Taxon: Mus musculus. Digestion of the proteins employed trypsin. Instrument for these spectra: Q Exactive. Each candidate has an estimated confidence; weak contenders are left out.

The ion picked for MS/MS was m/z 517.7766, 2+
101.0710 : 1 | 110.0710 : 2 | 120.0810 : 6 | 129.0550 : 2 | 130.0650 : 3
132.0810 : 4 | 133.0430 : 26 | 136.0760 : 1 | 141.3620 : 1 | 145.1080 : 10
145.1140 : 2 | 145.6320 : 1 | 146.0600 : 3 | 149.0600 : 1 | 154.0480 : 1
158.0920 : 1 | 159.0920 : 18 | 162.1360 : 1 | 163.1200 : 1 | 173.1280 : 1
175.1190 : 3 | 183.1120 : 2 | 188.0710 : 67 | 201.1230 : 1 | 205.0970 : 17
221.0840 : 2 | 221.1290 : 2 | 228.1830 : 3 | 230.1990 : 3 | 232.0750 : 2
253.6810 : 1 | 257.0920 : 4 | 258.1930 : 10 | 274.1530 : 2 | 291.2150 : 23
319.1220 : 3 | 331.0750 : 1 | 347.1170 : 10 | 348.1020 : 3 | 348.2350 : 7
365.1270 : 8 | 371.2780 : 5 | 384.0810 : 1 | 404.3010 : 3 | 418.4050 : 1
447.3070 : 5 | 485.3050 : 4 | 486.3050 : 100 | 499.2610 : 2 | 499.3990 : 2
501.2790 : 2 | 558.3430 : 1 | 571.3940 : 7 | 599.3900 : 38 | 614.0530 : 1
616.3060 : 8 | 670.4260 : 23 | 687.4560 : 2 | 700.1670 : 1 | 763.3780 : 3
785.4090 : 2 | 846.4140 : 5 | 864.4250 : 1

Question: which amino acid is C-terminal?
It is tryptophan (W).

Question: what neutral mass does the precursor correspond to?
Taking the proton mass 1.00728 off the m/z and then multiplying by 2 gives 1033.539 Da.

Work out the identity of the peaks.
133.0430 → imm(C(cam))
145.1080 → whole tag
159.0920 → imm(W)
205.0970 → y1
230.1990 → a1
232.0750 → int AC[+57.0215]
258.1930 → b1
347.1170 → y2-H2O
365.1270 → y2
371.2780 → b2
486.3050 → b3
571.3940 → a4
599.3900 → b4
670.4260 → b5

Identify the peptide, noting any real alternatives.
[+144.1021]-ILDIAC[+57.0215]W
Posterior probability: 99%

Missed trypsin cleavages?
None were missed.

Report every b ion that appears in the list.
b1, b2, b3, b4 and b5.